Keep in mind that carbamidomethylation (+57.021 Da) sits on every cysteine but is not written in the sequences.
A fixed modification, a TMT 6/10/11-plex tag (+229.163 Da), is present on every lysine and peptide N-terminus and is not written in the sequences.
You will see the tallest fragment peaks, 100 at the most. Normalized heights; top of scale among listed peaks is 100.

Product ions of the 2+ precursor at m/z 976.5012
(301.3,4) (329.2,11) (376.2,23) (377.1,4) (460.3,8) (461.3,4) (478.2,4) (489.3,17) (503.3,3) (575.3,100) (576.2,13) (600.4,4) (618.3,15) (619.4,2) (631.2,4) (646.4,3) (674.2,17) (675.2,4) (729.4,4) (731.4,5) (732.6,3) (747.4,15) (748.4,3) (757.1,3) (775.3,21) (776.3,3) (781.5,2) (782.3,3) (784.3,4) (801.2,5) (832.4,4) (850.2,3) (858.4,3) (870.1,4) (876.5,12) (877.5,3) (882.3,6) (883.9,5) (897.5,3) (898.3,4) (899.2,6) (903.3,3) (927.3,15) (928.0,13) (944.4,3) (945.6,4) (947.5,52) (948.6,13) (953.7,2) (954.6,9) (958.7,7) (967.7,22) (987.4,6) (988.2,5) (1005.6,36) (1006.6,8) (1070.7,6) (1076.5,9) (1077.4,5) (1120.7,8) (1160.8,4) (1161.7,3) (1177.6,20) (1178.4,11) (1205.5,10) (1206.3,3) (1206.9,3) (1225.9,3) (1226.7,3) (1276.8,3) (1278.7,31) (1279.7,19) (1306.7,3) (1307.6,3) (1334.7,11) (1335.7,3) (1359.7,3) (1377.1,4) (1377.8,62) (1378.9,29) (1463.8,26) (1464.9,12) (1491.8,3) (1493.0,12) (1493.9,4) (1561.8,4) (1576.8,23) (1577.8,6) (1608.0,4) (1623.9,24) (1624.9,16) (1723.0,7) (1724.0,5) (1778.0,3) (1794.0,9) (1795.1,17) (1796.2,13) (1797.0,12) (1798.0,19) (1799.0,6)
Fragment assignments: 301.3 a1 | 329.2 b1 | 376.2 y1 | 377.1 y1 13C | 460.3 b2 | 489.3 y2 | 503.3 y6 2+ | 575.3 b3 | 576.2 b3 13C | 600.4 y3-H2O | 618.3 y3 | 619.4 y3 13C | 646.4 a4 | 674.2 b4 | 675.2 b4 13C | 729.4 y4-H2O | 747.4 y4 or a5 | 775.3 b5 | 776.3 b5 13C | 832.4 b6 | 858.4 y5-H2O | 876.5 y5 | 877.5 y5 13C | 947.5 b7 | 948.6 b7 13C | 967.7 prec-H2O 2+ | 987.4 y6-H2O | 988.2 y6-H2O 13C | 1005.6 y6 | 1006.6 y6 13C | 1076.5 b8 | 1077.4 b8 13C | 1120.7 y7 | 1177.6 y8 | 1178.4 y8 13C | 1205.5 b9 | 1278.7 y9 | 1279.7 y9 13C | 1334.7 b10 | 1335.7 b10 13C | 1359.7 y10-H2O | 1377.8 y10 | 1378.9 y10 13C | 1463.8 b11 | 1464.9 b11 13C | 1493.0 y11 | 1493.9 y11 13C | 1576.8 b12 | 1577.8 b12 13C | 1623.9 y12 | 1624.9 y12 13C
Best hit: VMDVTGDEEEEIK 0.99
Mods: only the fixed ones; Calculated mass: 1950.9862 Da; Matched intensity: 75%; Protein's organism: Homo sapiens; Order not shown by the fragments: none

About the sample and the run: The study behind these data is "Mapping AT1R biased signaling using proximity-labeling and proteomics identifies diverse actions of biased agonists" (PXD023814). Sample species: Homo sapiens. Sample conditions: material: cells (streptavidin-enriched proximity-labeled proteins); genotype: doxycycline-inducible AT1R-APEX overexpression; extract: biotin-streptavidin enrichment; method: TMT multiplexed labeling, Orbitrap. Digestion: trypsin. Fragmentation technique: CID. Fragment m/z values are accurate only to about 0.5.